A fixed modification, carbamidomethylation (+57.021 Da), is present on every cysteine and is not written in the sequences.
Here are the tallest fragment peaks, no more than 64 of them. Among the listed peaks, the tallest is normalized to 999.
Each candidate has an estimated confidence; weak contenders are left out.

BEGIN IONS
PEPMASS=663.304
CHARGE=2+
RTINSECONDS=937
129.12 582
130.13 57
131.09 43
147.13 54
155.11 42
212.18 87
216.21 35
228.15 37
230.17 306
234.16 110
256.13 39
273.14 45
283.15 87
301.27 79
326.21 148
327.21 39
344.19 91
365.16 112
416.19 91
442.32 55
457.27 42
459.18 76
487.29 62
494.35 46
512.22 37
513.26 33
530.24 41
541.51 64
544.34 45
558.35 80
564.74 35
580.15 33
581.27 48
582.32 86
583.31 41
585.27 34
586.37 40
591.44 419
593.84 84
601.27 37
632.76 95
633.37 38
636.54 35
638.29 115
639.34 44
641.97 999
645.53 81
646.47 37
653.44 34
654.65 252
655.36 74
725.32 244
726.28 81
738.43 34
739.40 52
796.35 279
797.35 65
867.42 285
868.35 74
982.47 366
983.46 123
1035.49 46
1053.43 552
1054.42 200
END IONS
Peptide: (+43.01)-TKADAASGSEMSK
Certainty: probable
Alternative assignments: none close
Monoisotopic mass: 1324.5929 Da | Explained intensity: 59% | Bond coverage: 12 of 12 | Neutral mass: 1324.593 Da
Ions assigned:
mz,ion
147.13,y1
234.16,y2
365.16,y3
494.35,y4
581.27,y5
638.29,y6
725.32,y7
796.35,y8
867.42,y9
982.47,y10
1053.43,y11
591.44,y12(2+)
273.14,b2
344.19,b3
459.18,b4
530.24,b5
601.27,b6
129.12,y1-H2O
216.21,y2-H2O
1035.49,y11-H2O
582.32,y12-H2O(2+)
256.13,b2-NH3
326.21,b3-H2O
442.32,b4-NH3
512.22,b5-H2O
639.34,y6 13C
726.28,y7 13C
797.35,y8 13C
868.35,y9 13C
983.46,y10 13C
1054.42,y11 13C

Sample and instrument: The study's record names Rhizobium sp. Leaf68 and Sphingomonas sp. Leaf257. The sample was digested using trypsin. Instrument used: Orbitrap Fusion. Fragmentation used: HCD. Fragment masses are of low resolution, good to about 0.5 m/z.